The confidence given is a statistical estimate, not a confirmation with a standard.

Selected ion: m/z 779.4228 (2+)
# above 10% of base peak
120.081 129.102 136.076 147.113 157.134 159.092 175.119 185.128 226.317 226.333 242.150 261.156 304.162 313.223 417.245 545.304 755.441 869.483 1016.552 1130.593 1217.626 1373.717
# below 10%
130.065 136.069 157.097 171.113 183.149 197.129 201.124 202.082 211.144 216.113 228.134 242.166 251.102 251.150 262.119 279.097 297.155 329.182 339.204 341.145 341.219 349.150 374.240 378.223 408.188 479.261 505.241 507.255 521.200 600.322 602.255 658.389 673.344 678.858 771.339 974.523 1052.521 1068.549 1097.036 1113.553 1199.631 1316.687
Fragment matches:
y1	175.119
y2	304.162
y3	417.245
y4	545.304
y5	658.389
y6	755.441
y7	869.483
y8	1016.552
y9	1130.593
y10	1217.626
y11	1316.687
y12	1373.717
b2	185.128
b3	242.150
b4	341.219
a2	157.134
a4	313.223
int GV-28	129.102
int GV	157.097
int IG	171.113
int PL-28	183.149
int SN	202.082
int PL	211.144
int NF	262.119
int PLQ	339.204
int SNF	349.150
imm(F)	120.081
Proposed sequence: AIGVSNFNPLQIER - firm
Mods: none
Elemental formula: C69H112N20O21
Monoisotopic mass: 1556.8311 Da
Cleavages seen: 12 of 13
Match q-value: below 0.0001

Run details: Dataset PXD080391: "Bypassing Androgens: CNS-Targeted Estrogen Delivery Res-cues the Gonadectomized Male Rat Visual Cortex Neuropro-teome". The sample was taken from Rattus norvegicus. Experimental condition: strain: Brown Norway; material: visual cortex; treatment: orchiectomy. For digestion, trypsin was used. Which instrument? Orbitrap Exploris 480.